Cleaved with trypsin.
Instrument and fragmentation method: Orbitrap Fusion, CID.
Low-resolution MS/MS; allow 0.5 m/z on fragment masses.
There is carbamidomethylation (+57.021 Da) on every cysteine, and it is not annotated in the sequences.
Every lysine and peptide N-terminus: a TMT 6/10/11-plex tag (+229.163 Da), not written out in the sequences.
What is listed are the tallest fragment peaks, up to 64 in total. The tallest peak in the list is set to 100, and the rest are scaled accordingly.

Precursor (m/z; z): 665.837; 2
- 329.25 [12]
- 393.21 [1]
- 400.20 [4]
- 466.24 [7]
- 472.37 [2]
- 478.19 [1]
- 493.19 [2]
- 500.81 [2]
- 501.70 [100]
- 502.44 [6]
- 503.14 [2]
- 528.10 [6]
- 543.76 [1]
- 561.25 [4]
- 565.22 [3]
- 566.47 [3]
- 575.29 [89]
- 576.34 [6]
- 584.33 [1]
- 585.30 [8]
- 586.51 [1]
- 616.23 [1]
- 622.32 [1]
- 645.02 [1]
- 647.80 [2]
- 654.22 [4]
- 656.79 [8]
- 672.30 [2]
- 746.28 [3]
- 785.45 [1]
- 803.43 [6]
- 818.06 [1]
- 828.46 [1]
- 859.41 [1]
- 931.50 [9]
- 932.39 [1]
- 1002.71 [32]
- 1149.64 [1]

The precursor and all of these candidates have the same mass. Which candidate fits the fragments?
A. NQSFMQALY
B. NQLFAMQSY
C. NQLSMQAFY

Best fit: C
Compare the matched b and y ions: 3 for A, 7 for B and 12 for C.

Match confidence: firm, 99%
Explained peaks:
* 329.25 = y2
* 400.20 = y3
* 472.37 = b2
* 528.10 = y4
* 585.30 = b3
* 654.22 = b4-18
* 656.79 = precursor-18^2
* 672.30 = b4
* 746.28 = y6
* 803.43 = b5
* 931.50 = b6
* 932.39 = b6+i
* 1002.71 = b7
* 1149.64 = b8